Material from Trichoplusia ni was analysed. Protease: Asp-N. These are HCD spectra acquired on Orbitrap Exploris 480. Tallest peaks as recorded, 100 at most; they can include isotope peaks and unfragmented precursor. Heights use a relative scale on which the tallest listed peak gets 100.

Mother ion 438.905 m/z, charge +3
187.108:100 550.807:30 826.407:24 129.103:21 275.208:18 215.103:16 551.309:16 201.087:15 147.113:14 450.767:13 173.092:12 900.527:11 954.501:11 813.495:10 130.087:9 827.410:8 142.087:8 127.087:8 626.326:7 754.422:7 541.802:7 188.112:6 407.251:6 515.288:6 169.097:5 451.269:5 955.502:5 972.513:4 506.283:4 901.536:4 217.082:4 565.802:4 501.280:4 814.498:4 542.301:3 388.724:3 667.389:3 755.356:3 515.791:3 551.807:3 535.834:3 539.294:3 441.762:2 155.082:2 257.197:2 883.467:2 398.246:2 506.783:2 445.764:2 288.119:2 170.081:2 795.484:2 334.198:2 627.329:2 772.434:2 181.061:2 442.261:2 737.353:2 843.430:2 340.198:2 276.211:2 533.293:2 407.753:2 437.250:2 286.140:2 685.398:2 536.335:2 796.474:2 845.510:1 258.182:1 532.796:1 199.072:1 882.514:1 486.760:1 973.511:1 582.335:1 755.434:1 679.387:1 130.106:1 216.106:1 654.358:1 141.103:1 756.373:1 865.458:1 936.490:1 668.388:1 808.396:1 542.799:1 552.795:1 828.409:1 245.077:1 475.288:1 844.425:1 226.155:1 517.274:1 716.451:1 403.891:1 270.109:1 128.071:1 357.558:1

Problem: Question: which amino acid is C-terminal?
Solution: Lysine, symbol K.

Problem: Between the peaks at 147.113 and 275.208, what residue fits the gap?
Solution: Gap 128.095: lysine (K), residue mass 128.095.

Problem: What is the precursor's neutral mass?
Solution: Mass (neutral) 1313.693 Da, computed as (m/z − 1.00728) × 3.

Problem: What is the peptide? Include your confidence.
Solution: DVAESPLRGDKK
P(correct): 99%

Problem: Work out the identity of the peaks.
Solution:
m/z 147.113: y1
m/z 275.208: y2
m/z 813.495: y7
m/z 407.251: y7++
m/z 900.527: y8
m/z 450.767: y8++
m/z 515.288: y9++
m/z 550.807: y10++
m/z 215.103: b2
m/z 286.140: b3
m/z 129.103: y1-H2O
m/z 130.087: y1-NH3
m/z 257.197: y2-H2O
m/z 258.182: y2-NH3
m/z 795.484: y7-H2O
m/z 796.474: y7-NH3
m/z 398.246: y7-H2O++
m/z 882.514: y8-H2O
m/z 441.762: y8-H2O++
m/z 506.283: y9-H2O++
m/z 541.802: y10-H2O++
m/z 187.108: a2
m/z 173.092: int. AE-CO
m/z 199.072: int. ES-H2O
m/z 201.087: int. AE
m/z 217.082: int. ES
m/z 270.109: int. AES-H2O
m/z 288.119: int. AES
m/z 539.294: int. PLRGD
m/z 667.389: int. PLRGDK
m/z 130.106: y1-H2O M+1
m/z 188.112: a2 M+1
m/z 216.106: b2 M+1
m/z 276.211: y2 M+1
m/z 407.753: y7++ M+1
m/z 442.261: y8-H2O++ M+1
m/z 451.269: y8++ M+1
m/z 506.783: y9-H2O++ M+1
m/z 515.791: y9++ M+1
m/z 542.301: y10-H2O++ M+1
m/z 542.799: y10-H2O++ M+2
m/z 551.309: y10++ M+1
m/z 551.807: y10++ M+2
m/z 668.388: int. PLRGDK M+1
m/z 814.498: y7 M+1
m/z 901.536: y8 M+1

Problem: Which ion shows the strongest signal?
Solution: Peak at m/z 187.108, assigned a2: the first 2 residues (DV), charge 1+, minus CO.